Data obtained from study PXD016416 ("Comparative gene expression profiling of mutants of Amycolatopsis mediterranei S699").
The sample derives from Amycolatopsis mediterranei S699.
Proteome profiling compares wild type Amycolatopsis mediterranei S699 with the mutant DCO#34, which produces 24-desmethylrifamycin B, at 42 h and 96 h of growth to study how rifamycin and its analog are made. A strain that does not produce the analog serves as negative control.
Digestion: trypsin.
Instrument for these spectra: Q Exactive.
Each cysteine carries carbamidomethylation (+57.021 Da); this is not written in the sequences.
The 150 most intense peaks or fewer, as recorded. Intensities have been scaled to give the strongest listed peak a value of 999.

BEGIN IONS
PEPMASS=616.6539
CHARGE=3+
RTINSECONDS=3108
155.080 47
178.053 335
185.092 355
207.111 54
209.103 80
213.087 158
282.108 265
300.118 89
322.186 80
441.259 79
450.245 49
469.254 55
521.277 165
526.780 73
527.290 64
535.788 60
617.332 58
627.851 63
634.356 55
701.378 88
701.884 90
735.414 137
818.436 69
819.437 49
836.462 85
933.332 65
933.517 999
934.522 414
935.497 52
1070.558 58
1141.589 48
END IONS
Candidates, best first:
- DPSFFLAHPTTIAAFGR [0.99]
Elemental formula: C87H126N22O23
Calculated mass: 1846.9366 Da
Intensity explained: 80%
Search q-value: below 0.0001
Fragment assignments:
933.52 y9
934.52 y9 iso1
185.09 a2
282.11 b3-H2O
521.28 y5
213.09 b2
735.41 y7
701.88 y13^2+ iso1
300.12 b3
701.38 y13^2+
836.46 y8
322.19 internal-LAH
209.10 internal-AH
526.78 y10-H2O^2+
818.44 y15^2+
627.85 y12^2+
535.79 y10^2+
1070.56 y10
469.25 internal-FLAH
634.36 y6
450.25 y4